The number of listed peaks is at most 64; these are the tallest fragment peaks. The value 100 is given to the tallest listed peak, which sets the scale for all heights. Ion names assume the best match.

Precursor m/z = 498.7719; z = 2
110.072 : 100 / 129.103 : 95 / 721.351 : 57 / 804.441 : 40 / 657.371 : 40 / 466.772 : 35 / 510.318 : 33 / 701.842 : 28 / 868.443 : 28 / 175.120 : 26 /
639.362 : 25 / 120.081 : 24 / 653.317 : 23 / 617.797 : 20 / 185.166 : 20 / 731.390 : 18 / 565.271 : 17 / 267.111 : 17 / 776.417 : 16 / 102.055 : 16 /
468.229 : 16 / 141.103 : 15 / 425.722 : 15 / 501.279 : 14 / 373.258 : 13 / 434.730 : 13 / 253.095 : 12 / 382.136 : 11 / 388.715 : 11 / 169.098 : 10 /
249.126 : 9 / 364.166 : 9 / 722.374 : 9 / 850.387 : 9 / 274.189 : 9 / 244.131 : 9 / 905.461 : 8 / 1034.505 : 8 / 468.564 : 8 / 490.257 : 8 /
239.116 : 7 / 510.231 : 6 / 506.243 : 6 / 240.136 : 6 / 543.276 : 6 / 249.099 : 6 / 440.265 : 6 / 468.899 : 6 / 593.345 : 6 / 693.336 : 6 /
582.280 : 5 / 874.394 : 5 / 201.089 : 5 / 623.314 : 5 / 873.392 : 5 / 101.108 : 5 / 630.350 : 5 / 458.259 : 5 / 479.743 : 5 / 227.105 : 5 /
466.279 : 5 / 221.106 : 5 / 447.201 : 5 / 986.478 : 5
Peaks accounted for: a(1)+ = 101.108, F immonium = 120.081, y(1)+ = 175.120, y(8)-H2O++ = 425.722, precursor-CH4SO++ = 466.772, precursor-NH3++ = 490.257, y(5)-CH4SO+ = 501.279, y(5)+ = 565.271, b(7)-H2O+ = 657.371, y(8)-CH4SO+ = 804.441, y(8)+ = 868.443
Suggested sequence: KFGVGVSM(+15.99)R [0.90]
Molecular formula: C43H73N13O12S; Explained intensity: 25%; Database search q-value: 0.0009; Precursor neutral mass: 995.529 Da; Residues whose order the peaks leave open: F2-V4, G5-M8
Probable second peptide in the scan: VLKDHEPEHPAAEEEHEHVVR, charge 5, m/z 498.25; its peaks: y(2)+ = 274.189, y(3)+ = 373.258, y(4)+ = 510.318, y(5)+ = 639.362, y(6)+ = 776.417, y(7)+ = 905.461, y(8)+ = 1034.505

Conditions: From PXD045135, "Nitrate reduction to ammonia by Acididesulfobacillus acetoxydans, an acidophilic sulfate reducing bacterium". The sample originates from Acididesulfobacillus acetoxydans. Enzymatic digestion was performed using trypsin. Mass spectrometer: Orbitrap Exploris 480. Fragmentation method: HCD.